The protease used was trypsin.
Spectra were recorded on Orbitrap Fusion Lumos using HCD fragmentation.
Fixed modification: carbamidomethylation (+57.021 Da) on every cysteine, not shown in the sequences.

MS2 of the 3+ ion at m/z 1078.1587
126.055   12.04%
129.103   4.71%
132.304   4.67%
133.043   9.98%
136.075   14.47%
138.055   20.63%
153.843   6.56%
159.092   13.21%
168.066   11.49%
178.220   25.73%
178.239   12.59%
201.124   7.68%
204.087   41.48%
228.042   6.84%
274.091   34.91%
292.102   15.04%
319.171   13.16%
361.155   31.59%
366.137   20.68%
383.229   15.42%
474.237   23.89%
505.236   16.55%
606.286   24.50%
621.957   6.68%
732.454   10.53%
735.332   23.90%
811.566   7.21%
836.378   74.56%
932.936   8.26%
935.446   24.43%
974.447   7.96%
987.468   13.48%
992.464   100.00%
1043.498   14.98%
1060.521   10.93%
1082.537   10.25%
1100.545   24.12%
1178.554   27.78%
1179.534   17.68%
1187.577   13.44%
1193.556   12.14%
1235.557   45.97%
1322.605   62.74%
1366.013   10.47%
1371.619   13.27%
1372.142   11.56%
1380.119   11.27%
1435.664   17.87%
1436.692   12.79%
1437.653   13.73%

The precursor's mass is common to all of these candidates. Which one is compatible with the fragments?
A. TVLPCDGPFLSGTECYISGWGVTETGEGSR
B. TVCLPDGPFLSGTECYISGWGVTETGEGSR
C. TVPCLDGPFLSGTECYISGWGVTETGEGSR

The answer is B, TVCLPDGPFLSGTECYISGWGVTETGEGSR. Matches (b and y ions) = 15 for A, 18 for B and 15 for C.

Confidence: very high, 99%
Ion assignments:
ion	m/z
y3+	319.17
y5+	505.24
y6+	606.29
y7+	735.33
y8+	836.38
y9+	935.45
y10+	992.46
y11+	1178.55
y12+	1235.56
y13+	1322.61
y14+	1435.66
y26++	1380.12
b2+	201.12
b3+	361.16
b4+	474.24
b9+	987.47
b10+	1100.55
b11+	1187.58
y10-H2O+	974.45
y26-NH3++	1371.62
b10-H2O+	1082.54
immonium C(cam)	133.04
immonium Y	136.08
immonium W	159.09